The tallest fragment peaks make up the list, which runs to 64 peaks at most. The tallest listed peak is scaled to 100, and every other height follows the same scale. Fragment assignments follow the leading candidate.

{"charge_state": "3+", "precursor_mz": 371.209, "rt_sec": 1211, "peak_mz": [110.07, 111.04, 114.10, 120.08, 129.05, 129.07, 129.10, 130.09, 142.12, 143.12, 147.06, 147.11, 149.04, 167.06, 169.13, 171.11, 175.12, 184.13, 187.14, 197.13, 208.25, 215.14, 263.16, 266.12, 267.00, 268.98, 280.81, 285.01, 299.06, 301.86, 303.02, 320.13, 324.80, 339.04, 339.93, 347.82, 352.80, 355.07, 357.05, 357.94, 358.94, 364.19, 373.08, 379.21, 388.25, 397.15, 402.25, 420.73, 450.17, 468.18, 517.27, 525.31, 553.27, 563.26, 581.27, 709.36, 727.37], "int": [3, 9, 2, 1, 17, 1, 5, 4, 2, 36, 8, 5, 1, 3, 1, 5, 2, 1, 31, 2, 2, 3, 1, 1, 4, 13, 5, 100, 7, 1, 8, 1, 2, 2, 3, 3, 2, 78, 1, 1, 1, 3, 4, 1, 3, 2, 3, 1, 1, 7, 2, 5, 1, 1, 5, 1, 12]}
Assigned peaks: Imm-H 110.07, y1-18 129.10, y1-17 130.09, a2 143.12, y1 147.11, b2 171.11, y5^2 263.16, y7^2 364.19, y4 388.25, y8^2 420.73, y5 525.31, y7-18 709.36, y7 727.37
What it could be:
* GITISDHGAIK	very high, 99%
Mods: none | Bond coverage: 6 of 10 | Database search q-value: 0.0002 | Measured neutral mass: 1110.605 Da | Order not fixed by the main ion series: G1-I2, S5-D6, G8-I10

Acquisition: The digestion used trypsin. MS/MS on Q Exactive, fragmentation by HCD.